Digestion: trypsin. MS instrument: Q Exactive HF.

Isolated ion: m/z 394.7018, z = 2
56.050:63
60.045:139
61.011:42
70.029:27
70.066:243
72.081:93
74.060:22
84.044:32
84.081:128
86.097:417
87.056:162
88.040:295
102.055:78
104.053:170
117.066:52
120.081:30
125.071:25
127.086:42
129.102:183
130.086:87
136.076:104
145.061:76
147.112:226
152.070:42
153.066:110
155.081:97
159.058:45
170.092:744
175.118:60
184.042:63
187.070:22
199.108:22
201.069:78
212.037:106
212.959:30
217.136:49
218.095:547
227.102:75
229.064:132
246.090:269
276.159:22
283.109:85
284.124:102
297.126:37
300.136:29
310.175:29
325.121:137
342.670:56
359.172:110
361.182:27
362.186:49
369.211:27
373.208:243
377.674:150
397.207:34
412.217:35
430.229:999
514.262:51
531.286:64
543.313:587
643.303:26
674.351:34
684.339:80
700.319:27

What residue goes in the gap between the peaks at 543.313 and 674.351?
Peak-to-peak difference 131.038; matches methionine (M), residue mass 131.040.

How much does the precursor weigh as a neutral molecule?
The calculation (m/z − 1.00728) × 2 returns 787.389 Da.

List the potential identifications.
1. NMIGPEK [very strong, 99%]

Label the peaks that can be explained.
70.066: P immonium
84.044: E-H2O immonium
84.081: K-NH3 immonium
86.097: L/I immonium
87.056: a1
102.055: E immonium
104.053: M immonium
127.086: int. GP-CO
129.102: y1-H2O
130.086: y1-NH3
147.112: y1
155.081: int. GP
199.108: int. PE-CO
218.095: a2
227.102: int. PE
229.064: b2-NH3
246.090: b2
284.124: int. GPE
359.172: b3
373.208: y3
397.207: int. IGPE
412.217: y4-H2O
430.229: y4
543.313: y5
674.351: y6

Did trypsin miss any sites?
None.

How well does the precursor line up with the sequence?
m/z calculated: 394.7022. Resulting error: -1.0 ppm.